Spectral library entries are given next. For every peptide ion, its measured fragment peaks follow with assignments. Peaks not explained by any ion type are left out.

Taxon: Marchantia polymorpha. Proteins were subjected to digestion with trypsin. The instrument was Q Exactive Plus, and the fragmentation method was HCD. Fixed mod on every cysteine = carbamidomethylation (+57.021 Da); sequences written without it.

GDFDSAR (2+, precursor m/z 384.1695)
BEGIN PEAKS
peak(112.087, 4) "Imm-R-NH3"
peak(120.081, 100) "Imm-F"
peak(145.060, 14) "a2"
peak(158.092, 6) "y1-NH3"
peak(173.055, 14) "b2"
peak(175.119, 21) "y1"
peak(229.128, 3) "y2-NH3"
peak(235.107, 21) "int DF-CO"
peak(246.155, 7) "y2"
peak(263.102, 11) "int DF"
peak(298.145, 6) "y5^2+"
peak(302.114, 2) "b3-H2O"
peak(316.159, 2) "y3-NH3"
peak(333.187, 58) "y3"
peak(375.164, 6) "precursor-H2O^2+"
peak(430.204, 6) "y4-H2O"
peak(431.188, 2) "y4-NH3"
peak(448.214, 65) "y4"
peak(577.271, 3) "y5-H2O"
peak(578.252, 2) "y5-NH3"
peak(595.282, 38) "y5"
END PEAKS
Posterior probability: 99%

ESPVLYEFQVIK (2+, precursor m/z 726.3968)
BEGIN PEAKS
peak(101.071, 6) "Imm-Q"
peak(120.081, 14) "Imm-F"
peak(129.102, 13) "y1-H2O"
peak(130.086, 10) "y1-NH3"
peak(136.075, 12) "Imm-Y"
peak(147.113, 25) "y1"
peak(169.133, 94) "int PV-CO"
peak(185.092, 6) "int SP"
peak(189.087, 12) "a2"
peak(197.128, 68) "int PV"
peak(199.071, 12) "b2-H2O"
peak(217.081, 11) "b2"
peak(228.134, 11) "int QV"
peak(260.196, 16) "y2"
peak(284.160, 6) "int SPV"
peak(296.124, 40) "b3-H2O"
peak(310.212, 22) "int PVL"
peak(359.266, 12) "y3"
peak(385.208, 8) "a4"
peak(395.191, 38) "b4-H2O"
peak(413.202, 13) "b4"
peak(487.323, 10) "y4"
peak(504.247, 7) "int EFQV"
peak(508.275, 10) "b5-H2O"
peak(568.236, 10) "int YEFQ"
peak(618.353, 42) "y10^2+"
peak(634.392, 19) "y5"
peak(763.436, 41) "y6"
peak(926.496, 100) "y7"
peak(1039.580, 96) "y8"
peak(1138.658, 19) "y9"
peak(1235.709, 16) "y10"
END PEAKS
Posterior probability: 90%

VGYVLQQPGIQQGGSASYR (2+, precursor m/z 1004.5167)
BEGIN PEAKS
peak(101.071, 3) "Imm-Q"
peak(136.075, 11) "Imm-Y"
peak(175.118, 3) "y1"
peak(242.148, 3) "int LQ"
peak(257.125, 2) "int QQ"
peak(320.160, 26) "b3"
peak(341.217, 2) "int VLQ"
peak(370.206, 4) "int LQQ"
peak(391.233, 7) "a4"
peak(419.226, 10) "b4"
peak(433.243, 7) "int GYVL"
peak(504.316, 5) "a5"
peak(532.311, 7) "b5"
peak(610.800, 8) "y12^2+"
peak(632.371, 2) "a6"
peak(640.303, 2) "y6"
peak(660.367, 8) "b6"
peak(665.830, 3) "y13-H2O^2+"
peak(697.321, 6) "y7"
peak(729.849, 2) "y14-H2O^2+"
peak(770.416, 3) "b7-H2O"
peak(788.427, 10) "b7"
peak(825.378, 5) "y8"
peak(953.439, 10) "y9"
peak(1066.521, 2) "y10"
peak(1123.532, 4) "y11"
peak(1203.558, 4) "y12-NH3"
peak(1220.600, 100) "y12"
peak(1348.655, 24) "y13"
peak(1459.672, 5) "y14-NH3"
peak(1476.716, 12) "y14"
peak(1589.776, 7) "y15"
END PEAKS
Posterior probability: 99%